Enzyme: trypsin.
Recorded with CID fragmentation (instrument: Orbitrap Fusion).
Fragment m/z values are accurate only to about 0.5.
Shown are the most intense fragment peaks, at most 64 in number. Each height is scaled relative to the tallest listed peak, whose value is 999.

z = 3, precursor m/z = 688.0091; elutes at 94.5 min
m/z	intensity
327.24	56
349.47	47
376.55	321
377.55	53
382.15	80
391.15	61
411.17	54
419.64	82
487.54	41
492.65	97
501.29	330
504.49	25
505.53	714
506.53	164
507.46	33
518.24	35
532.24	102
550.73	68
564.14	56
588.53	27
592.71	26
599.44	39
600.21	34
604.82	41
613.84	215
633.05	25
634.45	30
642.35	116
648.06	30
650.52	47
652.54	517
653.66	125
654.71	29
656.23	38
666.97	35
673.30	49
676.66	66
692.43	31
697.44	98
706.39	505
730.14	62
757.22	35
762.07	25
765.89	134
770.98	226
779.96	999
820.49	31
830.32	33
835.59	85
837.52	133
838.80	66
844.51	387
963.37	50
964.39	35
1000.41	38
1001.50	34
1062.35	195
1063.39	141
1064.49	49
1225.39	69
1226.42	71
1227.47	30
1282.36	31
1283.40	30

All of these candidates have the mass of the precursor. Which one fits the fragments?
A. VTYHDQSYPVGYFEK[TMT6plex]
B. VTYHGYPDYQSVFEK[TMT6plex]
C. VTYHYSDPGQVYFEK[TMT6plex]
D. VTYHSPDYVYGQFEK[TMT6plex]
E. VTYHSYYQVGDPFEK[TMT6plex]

Choice D (VTYHSPDYVYGQFEK[TMT6plex]).

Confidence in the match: almost certain
Fragment annotation: y1 = 376.55; y1 isotope = 377.55; y5^2+ = 419.64; b4 = 501.29; y2 = 505.53; y2 isotope = 506.53; b9^2+ = 532.24; y3-18 = 634.45; y3 = 652.54; y3 isotope = 653.66; y5-17 = 820.49; y5 = 837.52; b8 = 963.37; b8 isotope = 964.39; b9 = 1062.35; b9 isotope = 1063.39